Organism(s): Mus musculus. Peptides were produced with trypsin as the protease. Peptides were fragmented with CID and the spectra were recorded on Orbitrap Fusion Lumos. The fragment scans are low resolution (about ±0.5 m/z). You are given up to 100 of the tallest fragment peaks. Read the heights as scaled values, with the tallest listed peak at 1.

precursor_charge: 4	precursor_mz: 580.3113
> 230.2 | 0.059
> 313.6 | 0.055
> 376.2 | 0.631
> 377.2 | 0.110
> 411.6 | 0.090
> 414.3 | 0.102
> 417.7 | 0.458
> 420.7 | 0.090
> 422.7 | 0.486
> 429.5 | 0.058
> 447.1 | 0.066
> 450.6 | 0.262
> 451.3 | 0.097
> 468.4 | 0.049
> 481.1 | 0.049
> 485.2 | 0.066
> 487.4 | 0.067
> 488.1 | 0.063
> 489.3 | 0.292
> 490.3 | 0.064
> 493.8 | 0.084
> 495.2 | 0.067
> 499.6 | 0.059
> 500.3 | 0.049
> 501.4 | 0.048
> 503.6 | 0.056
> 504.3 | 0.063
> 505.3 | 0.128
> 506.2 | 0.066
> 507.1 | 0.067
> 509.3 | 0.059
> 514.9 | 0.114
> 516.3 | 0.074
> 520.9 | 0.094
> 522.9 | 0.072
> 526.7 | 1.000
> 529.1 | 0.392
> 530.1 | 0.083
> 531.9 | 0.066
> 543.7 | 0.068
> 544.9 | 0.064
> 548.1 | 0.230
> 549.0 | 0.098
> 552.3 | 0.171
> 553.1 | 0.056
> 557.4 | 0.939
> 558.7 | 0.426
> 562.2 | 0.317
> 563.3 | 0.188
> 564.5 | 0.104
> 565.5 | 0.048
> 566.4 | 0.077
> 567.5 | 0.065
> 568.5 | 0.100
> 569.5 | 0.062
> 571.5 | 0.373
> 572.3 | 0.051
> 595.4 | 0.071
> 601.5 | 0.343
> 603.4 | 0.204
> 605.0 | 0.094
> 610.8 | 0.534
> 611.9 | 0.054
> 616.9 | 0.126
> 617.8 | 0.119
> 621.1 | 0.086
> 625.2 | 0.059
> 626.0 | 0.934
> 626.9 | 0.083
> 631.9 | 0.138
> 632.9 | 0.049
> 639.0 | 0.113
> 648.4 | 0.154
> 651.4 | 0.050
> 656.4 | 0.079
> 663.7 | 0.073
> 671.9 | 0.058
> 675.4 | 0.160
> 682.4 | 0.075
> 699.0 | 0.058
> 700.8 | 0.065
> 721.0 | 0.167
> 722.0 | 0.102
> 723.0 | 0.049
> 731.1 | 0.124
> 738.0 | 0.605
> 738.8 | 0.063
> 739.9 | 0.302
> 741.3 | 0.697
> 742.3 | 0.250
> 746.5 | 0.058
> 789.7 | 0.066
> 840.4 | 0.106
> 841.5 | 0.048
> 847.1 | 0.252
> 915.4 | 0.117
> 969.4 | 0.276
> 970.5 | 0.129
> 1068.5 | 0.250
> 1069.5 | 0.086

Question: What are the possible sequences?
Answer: [TMT6plex]-VEAPDVEVHGPDW[Dioxidation]HLK[TMT6plex], probability 90%

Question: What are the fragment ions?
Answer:
mz,ion
376.2,y1
489.3,y2
422.7,y4²⁺
557.4,y7²⁺
626.0,y8²⁺
417.7,y8³⁺
675.4,y9²⁺
739.9,y10²⁺
493.8,y10³⁺
526.7,y11³⁺
621.1,y14³⁺
741.3,b5
840.4,b6
969.4,b7
1068.5,b8
603.4,b9²⁺
631.9,b10²⁺
738.0,b12²⁺
915.4,b14²⁺
610.8,b14³⁺
616.9,y8-H2O²⁺
529.1,b3 or y6²⁺
847.1,y12²⁺ or b13²⁺
377.2,y1 isotope
490.3,y2 isotope
742.3,b5 isotope
841.5,b6 isotope
970.5,b7 isotope
1069.5,b8 isotope